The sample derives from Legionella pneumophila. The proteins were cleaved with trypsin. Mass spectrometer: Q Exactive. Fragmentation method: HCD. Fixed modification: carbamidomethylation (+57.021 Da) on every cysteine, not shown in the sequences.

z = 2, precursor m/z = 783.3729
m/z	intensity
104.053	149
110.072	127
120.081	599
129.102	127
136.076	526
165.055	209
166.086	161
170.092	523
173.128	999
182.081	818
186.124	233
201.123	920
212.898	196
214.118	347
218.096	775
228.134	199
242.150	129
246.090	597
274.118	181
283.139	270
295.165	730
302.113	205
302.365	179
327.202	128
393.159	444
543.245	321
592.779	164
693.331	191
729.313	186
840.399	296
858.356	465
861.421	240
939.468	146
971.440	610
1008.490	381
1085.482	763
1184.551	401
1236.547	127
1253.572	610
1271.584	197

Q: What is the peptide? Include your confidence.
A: NMFAQHELNVSLY
Conf.: confident, 99%

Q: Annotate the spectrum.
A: 104.05 immonium M, 110.07 immonium H, 120.08 immonium F, 136.08 immonium Y, 173.13 int SL-CO, 182.08 y1, 186.12 int NV-CO, 201.12 int SL, 214.12 int NV, 218.10 a2, 228.13 int LN, 246.09 b2, 295.17 y2, 327.20 int LNV, 393.16 b3, 543.25 b9^2+, 592.78 b10^2+, 729.31 b6, 858.36 b7, 971.44 b8, 1085.48 b9, 1184.55 b10, 1253.57 b11-H2O, 1271.58 b11